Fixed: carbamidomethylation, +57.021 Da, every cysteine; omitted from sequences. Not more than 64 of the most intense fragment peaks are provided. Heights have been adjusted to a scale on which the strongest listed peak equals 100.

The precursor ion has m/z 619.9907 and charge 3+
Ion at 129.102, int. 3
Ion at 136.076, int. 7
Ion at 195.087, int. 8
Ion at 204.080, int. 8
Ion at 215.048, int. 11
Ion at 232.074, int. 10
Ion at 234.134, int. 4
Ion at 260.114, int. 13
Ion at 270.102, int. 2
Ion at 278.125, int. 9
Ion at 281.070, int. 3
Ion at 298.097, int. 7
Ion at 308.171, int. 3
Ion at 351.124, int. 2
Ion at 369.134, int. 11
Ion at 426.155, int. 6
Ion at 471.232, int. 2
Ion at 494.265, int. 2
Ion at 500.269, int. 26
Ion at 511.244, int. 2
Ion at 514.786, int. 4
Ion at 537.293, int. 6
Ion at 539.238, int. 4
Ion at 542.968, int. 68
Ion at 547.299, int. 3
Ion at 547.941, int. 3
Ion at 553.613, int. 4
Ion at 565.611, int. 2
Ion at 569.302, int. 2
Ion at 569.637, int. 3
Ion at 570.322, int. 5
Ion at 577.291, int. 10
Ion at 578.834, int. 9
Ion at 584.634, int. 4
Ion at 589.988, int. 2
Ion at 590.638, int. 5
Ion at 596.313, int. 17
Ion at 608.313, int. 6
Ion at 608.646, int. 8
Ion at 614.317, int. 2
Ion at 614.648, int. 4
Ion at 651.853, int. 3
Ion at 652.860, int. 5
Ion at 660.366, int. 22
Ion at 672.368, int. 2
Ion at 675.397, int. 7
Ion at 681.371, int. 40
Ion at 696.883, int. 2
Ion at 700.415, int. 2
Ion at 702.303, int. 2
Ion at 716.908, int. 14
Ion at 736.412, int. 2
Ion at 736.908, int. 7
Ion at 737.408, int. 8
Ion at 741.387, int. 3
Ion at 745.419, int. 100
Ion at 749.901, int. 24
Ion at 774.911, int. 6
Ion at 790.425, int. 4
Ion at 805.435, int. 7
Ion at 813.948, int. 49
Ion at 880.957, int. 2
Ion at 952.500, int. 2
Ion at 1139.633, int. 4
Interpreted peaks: 675.397 is y5; 790.425 is y6; 578.834 is y9++; 660.366 is y10++; 716.908 is y11++; 745.419 is y12++; 813.948 is y13++; 542.968 is y13+++; 596.313 is y14+++; 232.074 is b2; 369.134 is b3; 426.155 is b4; 539.238 is b5; 702.303 is b6; 129.102 is y1-H2O; 1139.633 is y9-NH3; 570.322 is y9-NH3++; 651.853 is y10-NH3++; 736.412 is y12-H2O++; 736.908 is y12-NH3++; 805.435 is y13-NH3++; 351.124 is b3-H2O; 204.080 is a2; 511.244 is a5; 614.317 is precursor-NH3+++; 195.087 is HG internal; 270.102 is CH-CO internal; 298.097 is CH internal; 308.171 is HGI internal; 471.232 is HGIY internal; 136.076 is immonium Y; 614.648 is precursor-NH3+++ M+1; 737.408 is y12-NH3++ M+1
Peptide candidates:
* ACHGIYPLRDVCIRK, probability 0.99
Modified residues: only the fixed ones; Monoisotopic mass: 1856.9502 Da; Precursor mass error: +0.0 ppm; Explained intensity: 65%; Cleavages seen: 8 of 14; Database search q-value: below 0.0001; From protein: Small ribosomal subunit protein eS1 (LOC113498677, A0A7E5W2S7); Residues: 203-217; Protein's organism: Trichoplusia ni; Order not fixed by the main ion series: P7-R9, V11-K15

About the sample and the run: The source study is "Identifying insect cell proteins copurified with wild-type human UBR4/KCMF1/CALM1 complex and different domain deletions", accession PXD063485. Sample from Trichoplusia ni. The proteins had been digested by trypsin. The fragmentation method was HCD, and the measurements were made on Orbitrap Exploris 480.